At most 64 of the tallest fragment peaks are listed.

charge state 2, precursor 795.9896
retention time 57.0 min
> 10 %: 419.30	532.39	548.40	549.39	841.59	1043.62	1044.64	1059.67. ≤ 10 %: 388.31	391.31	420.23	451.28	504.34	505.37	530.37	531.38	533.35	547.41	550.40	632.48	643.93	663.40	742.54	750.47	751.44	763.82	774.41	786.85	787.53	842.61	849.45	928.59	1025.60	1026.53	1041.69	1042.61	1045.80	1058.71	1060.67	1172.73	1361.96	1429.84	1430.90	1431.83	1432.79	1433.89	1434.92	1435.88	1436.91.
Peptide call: (+304.21)-LNPDVLSPK(+304.21)
Match probability: 0.80
Could also be: (+304.21)-NLPDVLSPK(+304.21) (0.05); none of these (0.15)
These differ by one swap of neighbours.
Peak assignments (top candidate): 451.28 -> y1, 548.40 -> y2, 1059.67 -> y7, 532.39 -> b2, 1043.62 -> b7, 531.38 -> y2-NH3, 1041.69 -> y7-H2O, 1042.61 -> y7-NH3, 1025.60 -> b7-H2O, 1026.53 -> b7-NH3, 504.34 -> a2, 928.59 -> a6, 533.35 -> b2 isotope, 549.39 -> y2 isotope, 1044.64 -> b7 isotope, 1060.67 -> y7 isotope

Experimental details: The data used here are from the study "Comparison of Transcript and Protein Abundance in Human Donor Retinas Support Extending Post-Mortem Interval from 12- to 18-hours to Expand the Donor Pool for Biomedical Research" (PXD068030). The material is from Homo sapiens. Sample details: material: retina (macular punch inferior to fovea); mixed in multiplex: post-mortem interval 12 h and 18 h, 7 donors; fraction: high pH fraction 29% acetonitrile. Enzymatic digestion was performed using trypsin. Instrument: Orbitrap Eclipse, CID. Expect fragment mass errors of up to 0.5 m/z.